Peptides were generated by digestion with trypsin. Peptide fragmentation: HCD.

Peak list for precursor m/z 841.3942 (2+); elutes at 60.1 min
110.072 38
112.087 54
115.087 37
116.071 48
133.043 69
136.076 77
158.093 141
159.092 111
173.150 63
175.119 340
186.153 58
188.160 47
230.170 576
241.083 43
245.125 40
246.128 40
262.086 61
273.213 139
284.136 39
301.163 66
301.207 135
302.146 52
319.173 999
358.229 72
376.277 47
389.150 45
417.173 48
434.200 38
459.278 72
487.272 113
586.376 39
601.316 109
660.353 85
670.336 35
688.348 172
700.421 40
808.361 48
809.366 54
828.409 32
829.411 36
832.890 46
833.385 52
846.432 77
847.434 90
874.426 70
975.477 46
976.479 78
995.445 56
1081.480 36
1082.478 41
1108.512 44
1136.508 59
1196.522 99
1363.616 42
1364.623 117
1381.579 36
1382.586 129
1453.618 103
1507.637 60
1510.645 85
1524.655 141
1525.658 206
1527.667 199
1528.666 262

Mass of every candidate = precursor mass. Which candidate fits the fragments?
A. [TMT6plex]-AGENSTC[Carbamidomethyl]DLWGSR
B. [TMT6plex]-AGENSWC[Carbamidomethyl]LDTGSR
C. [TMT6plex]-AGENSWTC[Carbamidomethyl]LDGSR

Option C, [TMT6plex]-AGENSWTC[Carbamidomethyl]LDGSR. Matched b and y ions per candidate: 10 for A, 12 for B and 14 for C.

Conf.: 0.99
Labelled peaks: 112.09 = Imm-R-NH3; 133.04 = Imm-C(cam); 158.09 = y_1-NH3; 159.09 = Imm-W; 175.12 = y_1; 230.17 = intact tag; 245.13 = y_2-NH3; 262.09 = TC[Carbamidomethyl] internal; 273.21 = a_1; 301.16 = y_3-H2O; 301.21 = b_1; 302.15 = y_3-NH3; 319.17 = y_3; 358.23 = b_2; 389.15 = C[Carbamidomethyl]LD internal; 417.17 = y_4-NH3; 434.20 = y_4; 459.28 = a_3; 487.27 = b_3; 601.32 = b_4; 660.35 = a_5; 670.34 = b_5-H2O; 688.35 = b_5; 808.36 = y_7; 846.43 = a_6; 874.43 = b_6; 975.48 = b_7; 1081.48 = y_9; 1082.48 = y_9 isotope; 1363.62 = b_10; 1381.58 = y_12